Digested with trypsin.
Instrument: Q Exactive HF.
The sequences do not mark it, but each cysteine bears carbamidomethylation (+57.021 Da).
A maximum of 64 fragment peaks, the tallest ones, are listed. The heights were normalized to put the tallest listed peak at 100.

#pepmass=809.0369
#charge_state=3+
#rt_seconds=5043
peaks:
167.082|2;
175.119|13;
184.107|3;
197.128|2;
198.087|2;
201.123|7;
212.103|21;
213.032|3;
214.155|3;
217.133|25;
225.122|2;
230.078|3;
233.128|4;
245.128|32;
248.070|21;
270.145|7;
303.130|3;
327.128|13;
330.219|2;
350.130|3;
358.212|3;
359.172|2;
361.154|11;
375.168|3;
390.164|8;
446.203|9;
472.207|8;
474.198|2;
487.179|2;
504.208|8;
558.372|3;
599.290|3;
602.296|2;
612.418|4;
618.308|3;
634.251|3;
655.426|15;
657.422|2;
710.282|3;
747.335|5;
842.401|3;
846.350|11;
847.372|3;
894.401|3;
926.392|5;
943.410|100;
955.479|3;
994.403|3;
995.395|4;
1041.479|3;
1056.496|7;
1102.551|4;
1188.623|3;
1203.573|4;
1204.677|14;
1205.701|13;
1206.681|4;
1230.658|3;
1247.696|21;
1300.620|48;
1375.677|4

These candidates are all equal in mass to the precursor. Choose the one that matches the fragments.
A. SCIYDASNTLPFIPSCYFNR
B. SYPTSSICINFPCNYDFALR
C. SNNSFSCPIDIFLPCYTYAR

Option A: SCIYDASNTLPFIPSCYFNR. How many b and y ions match? 11 for A, 1 for B and 1 for C.

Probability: 0.99
Fragment assignments:
- y1, 175.12
- y4, 599.29
- y6, 846.35
- y7, 943.41
- y7++, 472.21
- y8, 1056.50
- y9, 1203.57
- y10, 1300.62
- b2, 248.07
- b3, 361.15
- b6, 710.28
- y7-NH3, 926.39
- b9-H2O, 994.40
- b9-NH3, 995.40
- PF-CO internal, 217.13
- PF internal, 245.13
- SNT internal, 303.13
- LPF internal, 358.21